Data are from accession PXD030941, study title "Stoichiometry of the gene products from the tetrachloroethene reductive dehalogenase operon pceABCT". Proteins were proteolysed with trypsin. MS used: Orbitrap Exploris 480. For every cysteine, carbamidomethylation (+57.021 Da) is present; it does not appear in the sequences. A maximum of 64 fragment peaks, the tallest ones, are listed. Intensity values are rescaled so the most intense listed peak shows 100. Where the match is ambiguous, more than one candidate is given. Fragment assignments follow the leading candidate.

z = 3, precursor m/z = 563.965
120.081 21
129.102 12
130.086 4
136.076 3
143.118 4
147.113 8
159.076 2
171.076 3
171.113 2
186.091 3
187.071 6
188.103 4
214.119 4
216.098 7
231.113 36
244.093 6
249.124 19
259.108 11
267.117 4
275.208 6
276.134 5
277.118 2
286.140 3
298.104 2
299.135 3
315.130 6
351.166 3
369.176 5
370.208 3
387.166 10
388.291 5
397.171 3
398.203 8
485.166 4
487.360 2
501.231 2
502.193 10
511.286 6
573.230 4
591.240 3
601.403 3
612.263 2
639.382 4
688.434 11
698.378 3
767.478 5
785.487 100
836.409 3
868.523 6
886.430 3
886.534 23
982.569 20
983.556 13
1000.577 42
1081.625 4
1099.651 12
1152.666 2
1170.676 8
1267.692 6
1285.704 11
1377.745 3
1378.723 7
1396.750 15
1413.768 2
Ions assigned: 120.081 (imm F) | 129.102 (y1-H2O) | 130.086 (y1-NH3) | 143.118 (int(AV-CO)) | 147.113 (y1) | 159.076 (int(DA-CO)) | 171.113 (int(AV)) | 187.071 (int(DA)) | 188.103 (int(NT-CO)) | 214.119 (int(VN)) | 216.098 (int(NT)) | 244.093 (int(QD)) | 249.124 (a2) | 259.108 (b2-H2O) | 275.208 (y2) | 276.134 (int(FQ)) | 277.118 (b2) | 286.140 (int(DAV)) | 299.135 (int(PSN)) | 315.130 (int(QDA)) | 387.166 (b3-H2O) | 388.291 (y3) | 398.203 (int(PSNV)) | 487.360 (y4) | 502.193 (b4-H2O) | 511.286 (int(PSNVL)) | 573.230 (b5-H2O) | 591.240 (b5) | 601.403 (y5) | 639.382 (int(PSNVLK)) | 688.434 (y6) | 698.378 (y13-H2O++) | 767.478 (y7-H2O) | 785.487 (y7) | 868.523 (y8-H2O) | 886.534 (y8) | 982.569 (y9-H2O) | 983.556 (y9-NH3) | 1000.577 (y9) | 1081.625 (y10-H2O) | 1099.651 (y10) | 1152.666 (y11-H2O) | 1170.676 (y11) | 1267.692 (y12-H2O) | 1285.704 (y12) | 1396.750 (y13-NH3) | 1413.768 (y13)
Candidates, best first:
  EFQDAVNTPSNVLKK - 0.99
Elemental formula: C74H120N20O25; Explained intensity: 85%; Cleavages seen: 13 of 14; Stretches of unproven order: E1-F2